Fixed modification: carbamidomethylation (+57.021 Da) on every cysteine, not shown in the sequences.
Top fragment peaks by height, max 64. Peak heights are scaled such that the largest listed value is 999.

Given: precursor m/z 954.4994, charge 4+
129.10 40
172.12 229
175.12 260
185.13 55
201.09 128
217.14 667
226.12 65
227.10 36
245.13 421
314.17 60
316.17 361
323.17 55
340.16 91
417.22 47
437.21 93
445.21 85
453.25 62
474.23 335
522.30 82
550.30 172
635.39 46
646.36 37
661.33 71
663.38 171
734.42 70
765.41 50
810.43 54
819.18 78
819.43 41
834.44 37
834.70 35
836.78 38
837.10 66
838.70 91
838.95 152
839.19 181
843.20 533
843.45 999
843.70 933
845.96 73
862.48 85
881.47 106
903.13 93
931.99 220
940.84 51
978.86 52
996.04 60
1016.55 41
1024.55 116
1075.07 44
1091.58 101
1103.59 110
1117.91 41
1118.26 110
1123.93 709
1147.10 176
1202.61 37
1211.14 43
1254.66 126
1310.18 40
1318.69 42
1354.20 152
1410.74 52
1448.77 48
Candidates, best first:
- MLAEPPQNLIAQSQSGTGKTAAFVLAMLSRVEPSDR picked at isotope +1 (prob. 0.90)
Modifications: none | Formula: C164H273N47O53S2 | Theoretical neutral mass: 3812.9553 Da | Backbone bonds with an ion: 21 of 35 | Taxon: Homo sapiens | Order taken from the database: M1-L2, P6-Q7, N8-L9, F23-E32, P33-D35
Fragment annotation: [(175.12, "y1"), (185.13, "internal LA"), (201.09, "internal AE"), (217.14, "a2"), (226.12, "internal PQ"), (227.10, "internal EP"), (245.13, "b2"), (314.17, "internal LAE"), (316.17, "b3"), (323.17, "internal PPQ"), (340.16, "internal PQN"), (417.22, "a4"), (437.21, "internal PPQN"), (445.21, "b4"), (453.25, "internal PQNL"), (474.23, "y4"), (550.30, "internal PPQNL"), (663.38, "internal PPQNLI"), (810.43, "y14++"), (836.78, "y24+++"), (845.96, "y15++"), (881.47, "y16++"), (903.13, "y26+++"), (931.99, "y17++"), (940.84, "y27+++"), (996.04, "y18++"), (1016.55, "y29+++"), (1024.55, "y19++"), (1075.07, "y20++"), (1091.58, "y31+++"), (1103.59, "y21++"), (1123.93, "y32+++"), (1147.10, "y22++"), (1202.61, "y23-NH3++"), (1211.14, "y23++"), (1254.66, "y24++"), (1310.18, "y25-NH3++"), (1318.69, "y25++"), (1354.20, "y26++"), (1410.74, "y27++")]

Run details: Organism: Homo sapiens. The technique used to fragment the peptides was HCD.